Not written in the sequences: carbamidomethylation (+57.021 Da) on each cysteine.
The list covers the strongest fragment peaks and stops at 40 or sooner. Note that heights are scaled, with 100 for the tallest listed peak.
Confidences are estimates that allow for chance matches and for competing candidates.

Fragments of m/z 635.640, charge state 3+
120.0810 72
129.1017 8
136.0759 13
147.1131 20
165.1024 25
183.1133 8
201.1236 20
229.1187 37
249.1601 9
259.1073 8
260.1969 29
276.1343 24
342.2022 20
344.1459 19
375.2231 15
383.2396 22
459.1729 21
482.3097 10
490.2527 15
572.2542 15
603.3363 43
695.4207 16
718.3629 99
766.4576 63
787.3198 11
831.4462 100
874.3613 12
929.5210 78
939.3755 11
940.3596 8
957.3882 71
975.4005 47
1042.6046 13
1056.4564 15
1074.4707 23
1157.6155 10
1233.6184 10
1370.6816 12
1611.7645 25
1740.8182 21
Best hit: FQQMHDSTVIDLDDLK
How sure: 99%
Molecular formula: C82H129N21O29S; Calculated mass: 1903.8986 Da; Matched intensity: 70%; Protein match: TBC1 domain family member 22B (LOC113503103, A0A7E5WIW3); Protein positions: 163-178; Taxon: Trichoplusia ni
Identified fragments: [(147.1131, "y1 +K"), (260.1969, "y2 +L"), (375.2231, "y3 +D"), (490.2527, "y4 +D"), (603.3363, "y5 +L"), (718.3629, "y6 +D"), (831.4462, "y7 +I"), (1233.6184, "y11"), (1370.6816, "y12 +H"), (276.1343, "b2 +FQ"), (787.3198, "b6"), (975.4005, "b8 +ST"), (1074.4707, "b9 +V"), (129.1017, "y1-H2O"), (1611.7645, "y14-H2O"), (259.1073, "b2-NH3"), (957.3882, "b8-H2O"), (1056.4564, "b9-H2O"), (183.1133, "internal TV-H2O"), (201.1236, "internal TV"), (229.1187, "internal ID"), (342.2022, "internal IDL"), (344.1459, "internal DLD"), (459.1729, "internal DLDD"), (120.0810, "imm F")]

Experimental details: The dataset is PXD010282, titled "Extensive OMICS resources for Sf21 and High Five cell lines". The study's record names Spodoptera frugiperda and Trichoplusia ni. Experimental condition: strain: High Five; material: cells; extract: tryptic peptides, high pH reversed-phase prefractionated; method: MaxQuant Andromeda peak list, HCD FTMS. The proteins had been digested by trypsin. These are deconvoluted peaks, so an ion of higher charge, the precursor included, can appear at its 1+ m/z.